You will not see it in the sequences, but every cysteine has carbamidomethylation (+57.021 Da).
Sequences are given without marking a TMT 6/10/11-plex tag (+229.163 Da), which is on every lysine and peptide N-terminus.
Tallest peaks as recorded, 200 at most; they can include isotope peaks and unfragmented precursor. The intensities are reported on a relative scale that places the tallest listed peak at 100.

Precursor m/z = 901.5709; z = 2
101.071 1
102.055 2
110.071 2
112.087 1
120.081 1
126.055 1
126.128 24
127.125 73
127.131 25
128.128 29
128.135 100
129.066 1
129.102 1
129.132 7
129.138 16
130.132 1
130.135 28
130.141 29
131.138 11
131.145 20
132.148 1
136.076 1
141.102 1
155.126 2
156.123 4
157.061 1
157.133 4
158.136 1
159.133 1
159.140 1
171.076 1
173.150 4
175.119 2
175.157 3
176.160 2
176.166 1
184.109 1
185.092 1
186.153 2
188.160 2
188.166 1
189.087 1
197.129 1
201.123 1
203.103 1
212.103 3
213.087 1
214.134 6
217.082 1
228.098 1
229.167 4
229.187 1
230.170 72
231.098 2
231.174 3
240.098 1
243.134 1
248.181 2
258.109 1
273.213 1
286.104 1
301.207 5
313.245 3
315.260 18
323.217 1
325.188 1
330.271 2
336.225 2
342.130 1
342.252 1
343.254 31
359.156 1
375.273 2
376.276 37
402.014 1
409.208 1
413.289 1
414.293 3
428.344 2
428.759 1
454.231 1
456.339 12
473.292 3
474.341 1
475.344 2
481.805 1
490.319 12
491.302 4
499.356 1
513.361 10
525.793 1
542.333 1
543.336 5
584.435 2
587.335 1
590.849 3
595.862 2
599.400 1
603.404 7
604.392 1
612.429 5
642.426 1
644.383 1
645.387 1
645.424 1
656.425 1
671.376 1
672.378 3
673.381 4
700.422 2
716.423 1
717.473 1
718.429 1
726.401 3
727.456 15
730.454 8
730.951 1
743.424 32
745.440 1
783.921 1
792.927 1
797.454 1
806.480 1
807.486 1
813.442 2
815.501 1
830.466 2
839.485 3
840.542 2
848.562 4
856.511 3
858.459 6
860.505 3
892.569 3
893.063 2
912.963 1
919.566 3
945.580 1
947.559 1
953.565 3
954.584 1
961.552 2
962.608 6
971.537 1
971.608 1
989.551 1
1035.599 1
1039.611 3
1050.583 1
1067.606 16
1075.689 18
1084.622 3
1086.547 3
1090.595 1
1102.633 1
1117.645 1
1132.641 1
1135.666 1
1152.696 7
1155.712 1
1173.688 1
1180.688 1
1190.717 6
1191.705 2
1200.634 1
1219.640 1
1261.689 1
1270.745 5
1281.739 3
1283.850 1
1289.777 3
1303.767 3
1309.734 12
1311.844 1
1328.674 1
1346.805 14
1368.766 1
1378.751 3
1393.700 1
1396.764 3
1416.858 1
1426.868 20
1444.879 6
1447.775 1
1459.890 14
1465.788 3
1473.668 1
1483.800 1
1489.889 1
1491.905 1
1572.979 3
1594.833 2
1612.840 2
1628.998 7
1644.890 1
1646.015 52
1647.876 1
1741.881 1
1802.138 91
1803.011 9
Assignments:
376.276,y1
491.302,y2
848.562,y3
962.608,y4
1075.689,y5
1190.717,y6
595.862,y6++
1289.777,y7
1346.805,y8
1459.890,y9
730.454,y9++
343.254,b1
456.339,b2
513.361,b3
612.429,b4
727.456,b5
840.542,b6
954.584,b7
1311.844,b8
656.425,b8++
1426.868,b9
473.292,y2-H2O
945.580,y4-NH3
1173.688,y6-NH3
315.260,a1
428.344,a2
584.435,a4
1283.850,a8
892.569,precursor-H2O++
1802.138,precursor
587.335,int(NKD)
700.422,int(DINK)
230.170,cleaved tag
126.128,reporter
127.125,reporter
127.131,reporter
128.128,reporter
128.135,reporter
129.132,reporter
129.138,reporter
130.132,reporter
130.135,reporter
130.141,reporter
131.138,reporter
131.145,reporter
132.148,reporter isotope
231.174,cleaved tag isotope
730.951,y9++ isotope
893.063,precursor-H2O++ isotope
Candidate sequences: {"IIGVDINKDK": "secure"}
Modified residues: only the fixed ones
Monoisotopic mass: 1801.1282 Da
Error: -0.5 ppm
Intensity explained: 67%
Bond coverage: 9 of 9
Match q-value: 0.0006
From protein: Alcohol dehydrogenase class-3 (ADH5, P11766)
Residues: 219-228
Taxon: Homo sapiens
Observed mass: 1801.127 Da
Residues whose order the peaks leave open: none

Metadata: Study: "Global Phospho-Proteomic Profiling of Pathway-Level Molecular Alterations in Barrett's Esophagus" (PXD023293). Sample source (organism): Homo sapiens. Recorded for this sample: material: esophageal biopsy; multiplexed: Barrett's esophagus, paired adjacent normal and non-Barrett's control biopsies. Proteins were digested with trypsin. The instrument in this experiment was Q Exactive HF-X. Peaks come from MaxQuant's processed lists, in which most multiply charged fragments are given as 1+.